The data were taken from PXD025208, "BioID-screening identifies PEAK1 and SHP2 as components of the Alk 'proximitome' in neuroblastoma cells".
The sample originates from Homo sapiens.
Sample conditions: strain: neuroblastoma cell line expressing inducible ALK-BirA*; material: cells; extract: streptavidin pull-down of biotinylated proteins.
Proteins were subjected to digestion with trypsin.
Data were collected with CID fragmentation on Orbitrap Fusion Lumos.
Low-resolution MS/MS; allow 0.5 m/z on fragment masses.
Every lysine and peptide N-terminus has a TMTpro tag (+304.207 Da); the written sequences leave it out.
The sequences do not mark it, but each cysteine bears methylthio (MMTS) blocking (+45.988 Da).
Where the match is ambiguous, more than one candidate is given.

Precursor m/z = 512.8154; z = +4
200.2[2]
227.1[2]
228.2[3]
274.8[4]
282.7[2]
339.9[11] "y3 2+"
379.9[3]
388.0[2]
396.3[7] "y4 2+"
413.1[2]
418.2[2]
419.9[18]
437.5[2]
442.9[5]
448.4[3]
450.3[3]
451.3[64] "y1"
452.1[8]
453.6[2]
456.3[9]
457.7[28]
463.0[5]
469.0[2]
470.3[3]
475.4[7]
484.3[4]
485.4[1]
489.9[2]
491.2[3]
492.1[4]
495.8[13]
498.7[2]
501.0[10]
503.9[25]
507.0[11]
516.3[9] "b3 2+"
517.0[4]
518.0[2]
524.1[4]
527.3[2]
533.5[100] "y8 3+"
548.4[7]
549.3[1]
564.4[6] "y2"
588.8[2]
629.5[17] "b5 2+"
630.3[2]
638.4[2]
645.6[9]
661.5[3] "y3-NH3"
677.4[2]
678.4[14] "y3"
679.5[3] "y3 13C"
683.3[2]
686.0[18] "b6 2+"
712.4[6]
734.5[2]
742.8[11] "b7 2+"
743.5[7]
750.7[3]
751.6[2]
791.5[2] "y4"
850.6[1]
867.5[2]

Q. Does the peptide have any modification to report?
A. Reportable modification: yes; oxidation on M3.

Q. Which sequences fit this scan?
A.
1. FKM[Oxidation]PEINIK	99%